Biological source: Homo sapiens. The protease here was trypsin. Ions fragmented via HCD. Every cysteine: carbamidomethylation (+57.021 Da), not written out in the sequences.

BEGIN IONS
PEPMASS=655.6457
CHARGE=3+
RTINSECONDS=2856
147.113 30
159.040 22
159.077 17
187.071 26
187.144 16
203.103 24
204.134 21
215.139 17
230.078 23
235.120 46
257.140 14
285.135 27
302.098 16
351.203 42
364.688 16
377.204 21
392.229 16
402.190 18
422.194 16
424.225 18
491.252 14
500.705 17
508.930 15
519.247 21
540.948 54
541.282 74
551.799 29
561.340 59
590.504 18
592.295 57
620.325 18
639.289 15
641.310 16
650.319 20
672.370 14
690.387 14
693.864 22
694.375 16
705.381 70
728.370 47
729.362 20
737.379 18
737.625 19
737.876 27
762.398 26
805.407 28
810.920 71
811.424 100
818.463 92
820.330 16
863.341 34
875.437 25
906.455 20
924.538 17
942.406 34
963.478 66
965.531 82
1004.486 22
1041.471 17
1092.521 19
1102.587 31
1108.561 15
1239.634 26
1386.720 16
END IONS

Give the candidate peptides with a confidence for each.
(+43.01)-DADPHFHHFLLSQTEK 0.99

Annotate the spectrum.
{"147.113": "y1", "377.204": "y3", "592.295": "y5", "705.381": "y6", "818.463": "y7", "965.531": "y8", "1102.587": "y9", "551.799": "y9²⁺", "620.325": "y10²⁺", "1386.720": "y11", "693.864": "y11²⁺", "762.398": "y12²⁺", "810.920": "y13²⁺", "540.948": "y13³⁺", "159.040": "b1", "230.078": "b2", "863.341": "b7", "500.705": "b8²⁺", "422.194": "internal-HFH", "519.247": "internal-PHFH", "541.282": "y13³⁺ M+1", "811.424": "y13²⁺ M+1"}